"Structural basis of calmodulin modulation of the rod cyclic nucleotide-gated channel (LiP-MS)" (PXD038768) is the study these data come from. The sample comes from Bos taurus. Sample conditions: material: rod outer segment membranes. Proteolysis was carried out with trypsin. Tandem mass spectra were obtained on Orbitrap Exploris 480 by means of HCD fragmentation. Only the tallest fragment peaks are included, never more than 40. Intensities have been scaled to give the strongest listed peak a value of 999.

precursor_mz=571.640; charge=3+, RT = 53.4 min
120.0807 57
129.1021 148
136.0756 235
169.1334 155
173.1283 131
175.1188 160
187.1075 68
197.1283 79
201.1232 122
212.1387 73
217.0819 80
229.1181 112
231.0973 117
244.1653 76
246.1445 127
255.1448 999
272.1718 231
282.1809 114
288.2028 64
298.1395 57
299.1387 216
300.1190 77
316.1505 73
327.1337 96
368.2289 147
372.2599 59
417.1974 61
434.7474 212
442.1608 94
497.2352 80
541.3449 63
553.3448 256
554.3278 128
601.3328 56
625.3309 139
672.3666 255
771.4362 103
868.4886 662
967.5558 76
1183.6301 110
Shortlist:
  ISTEVSEVPVANDKPK [99%]
Molecular formula: C74H125N19O27 | Bonds covered: 9 of 15 | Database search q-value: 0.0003 | Precursor neutral mass: 1711.898 Da | Termini: one end was not made by the enzyme | Order not shown by the fragments: I1-S2, T3-V5, S6-E7, N12-D13, P15-K16
Identified fragments: 129.1021 = y1-H2O+; 173.1283 = a2+; 201.1232 = b2+; 244.1653 = y2+; 298.1395 = internal EVS-H2O; 316.1505 = internal EVS; 372.2599 = y3+; 417.1974 = internal STEV; 434.7474 = y8++; 497.2352 = internal PVAND; 601.3328 = y5+; 625.3309 = internal PVANDK; 672.3666 = y6+; 771.4362 = y7+; 868.4886 = y8+; 967.5558 = y9+; 1183.6301 = y11+